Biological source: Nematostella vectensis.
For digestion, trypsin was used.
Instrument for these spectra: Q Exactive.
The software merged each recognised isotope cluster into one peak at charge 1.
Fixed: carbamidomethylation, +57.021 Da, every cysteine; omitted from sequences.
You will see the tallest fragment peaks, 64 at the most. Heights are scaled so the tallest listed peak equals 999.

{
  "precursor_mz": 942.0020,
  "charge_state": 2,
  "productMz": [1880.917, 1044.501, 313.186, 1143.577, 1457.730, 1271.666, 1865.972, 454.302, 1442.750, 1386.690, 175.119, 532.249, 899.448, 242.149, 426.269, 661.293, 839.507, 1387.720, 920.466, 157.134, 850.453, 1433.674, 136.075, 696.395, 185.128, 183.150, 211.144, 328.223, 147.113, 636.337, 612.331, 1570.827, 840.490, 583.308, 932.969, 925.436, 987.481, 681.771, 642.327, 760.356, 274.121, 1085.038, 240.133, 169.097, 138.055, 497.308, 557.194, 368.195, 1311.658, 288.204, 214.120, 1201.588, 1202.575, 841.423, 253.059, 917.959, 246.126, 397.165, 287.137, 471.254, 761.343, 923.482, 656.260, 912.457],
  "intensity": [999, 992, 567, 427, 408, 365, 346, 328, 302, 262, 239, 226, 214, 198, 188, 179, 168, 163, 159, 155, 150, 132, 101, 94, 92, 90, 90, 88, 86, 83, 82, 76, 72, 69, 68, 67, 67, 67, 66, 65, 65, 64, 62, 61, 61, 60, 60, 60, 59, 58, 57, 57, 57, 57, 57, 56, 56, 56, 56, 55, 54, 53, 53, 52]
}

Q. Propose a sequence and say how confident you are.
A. ALQLADKVGNLVENNER (99%)

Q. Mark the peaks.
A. 157.134: a2, 175.119: y1, 185.128: b2, 242.149: internal LQ, 287.137: y2-NH3, 313.186: b3, 426.269: b4, 497.308: b5, 532.249: y4, 612.331: b6, 636.337: y11^2+, 661.293: y5, 760.356: y6, 839.507: b8, 841.423: y15-NH3^2+, 987.481: y8, 1044.501: y9, 1143.577: y10, 1271.666: y11, 1386.690: y12, 1457.730: y13, 1570.827: y14